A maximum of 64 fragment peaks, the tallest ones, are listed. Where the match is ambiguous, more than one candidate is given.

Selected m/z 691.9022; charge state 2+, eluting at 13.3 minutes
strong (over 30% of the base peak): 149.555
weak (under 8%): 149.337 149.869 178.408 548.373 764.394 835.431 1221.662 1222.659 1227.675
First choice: (+304.21)-AC(+57.02)VEAPK(+304.21)
Confidence in the match: fairly confident, 90%
Elemental formula: C48[13C]14H105N11[15N]4O17S
Theoretical neutral mass: 1381.7885 Da
Error: +1.0 ppm
Backbone bonds with an ion: 2 of 6
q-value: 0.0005
Protein match: Phosphoribosylformylglycinamidine synthase (PFAS, O15067)
Residues: 501-507
Organism: Homo sapiens
Ion assignments: 548.37 y2, 764.39 b4, 835.43 b5

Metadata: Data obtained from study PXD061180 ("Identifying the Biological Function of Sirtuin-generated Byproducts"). The sample originates from Homo sapiens. The sample: strain: HCT116; material: cell lysate; extract: soluble fraction after 48-58 °C heat gradient; multiplexed treatments: water control, O-acetyl-ADP-ribose, ADP-ribose, nicotinamide, NAD, AMP (1 mM each). Proteins were subjected to digestion with trypsin. Spectra from Orbitrap Fusion Lumos, fragmentation method HCD.